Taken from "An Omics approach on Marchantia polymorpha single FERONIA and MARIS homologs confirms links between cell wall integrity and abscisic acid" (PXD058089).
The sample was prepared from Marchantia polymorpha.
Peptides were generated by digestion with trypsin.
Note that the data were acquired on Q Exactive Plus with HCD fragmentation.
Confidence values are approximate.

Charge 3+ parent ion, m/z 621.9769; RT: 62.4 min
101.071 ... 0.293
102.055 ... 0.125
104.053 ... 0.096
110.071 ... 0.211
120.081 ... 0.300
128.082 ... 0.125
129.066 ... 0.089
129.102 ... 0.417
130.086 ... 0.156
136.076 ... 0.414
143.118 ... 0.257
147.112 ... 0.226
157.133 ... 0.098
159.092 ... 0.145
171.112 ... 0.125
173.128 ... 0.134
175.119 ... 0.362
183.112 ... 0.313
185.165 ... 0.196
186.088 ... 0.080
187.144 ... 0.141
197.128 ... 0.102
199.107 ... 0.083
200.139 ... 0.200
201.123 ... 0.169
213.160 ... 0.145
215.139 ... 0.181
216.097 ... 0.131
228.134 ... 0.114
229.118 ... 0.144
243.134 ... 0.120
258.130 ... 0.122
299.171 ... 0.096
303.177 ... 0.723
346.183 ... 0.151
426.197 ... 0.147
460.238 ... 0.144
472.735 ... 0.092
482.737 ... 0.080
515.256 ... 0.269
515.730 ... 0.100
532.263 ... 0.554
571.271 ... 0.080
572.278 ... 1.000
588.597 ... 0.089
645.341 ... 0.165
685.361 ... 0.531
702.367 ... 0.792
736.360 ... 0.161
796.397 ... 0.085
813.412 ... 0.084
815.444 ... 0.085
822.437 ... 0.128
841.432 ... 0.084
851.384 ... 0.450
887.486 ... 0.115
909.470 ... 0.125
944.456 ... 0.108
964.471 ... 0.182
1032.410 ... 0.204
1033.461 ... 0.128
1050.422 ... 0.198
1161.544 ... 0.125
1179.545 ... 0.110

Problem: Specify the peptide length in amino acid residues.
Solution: It contains 16 residues.

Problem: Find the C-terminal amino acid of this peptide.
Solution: Residue: arginine (R).

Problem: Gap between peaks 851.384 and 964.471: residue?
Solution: The separation is 113.087, consistent with leucine or isoleucine (L/I) at residue mass 113.084.

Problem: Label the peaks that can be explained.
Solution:
175.119: y1 +R
303.177: y2 +Q
515.256: y4 +PD
258.130: y4(2+)
572.278: y5 +G
685.361: y6 +I
813.412: y7 +Q
229.118: b2 +VE
736.360: b6
851.384: b7 +D
426.197: b7(2+)
964.471: b8 +L
482.737: b8(2+)
1179.545: b10 +SQ
796.397: y7-NH3
1161.544: b10-H2O
201.123: a2
299.171: QIG internal
101.071: Imm-Q
102.055: Imm-E
110.071: Imm-H

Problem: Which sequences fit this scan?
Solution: VEHEQIDLSQIGPDQR (confident)
Probably mixed in: KVDTSDDDSSLGIWNGR, charge 3, m/z 622.29; its peaks: y3 346.183, y4 532.263, y5 645.341, y6 702.367, y7 815.444, b10 1050.422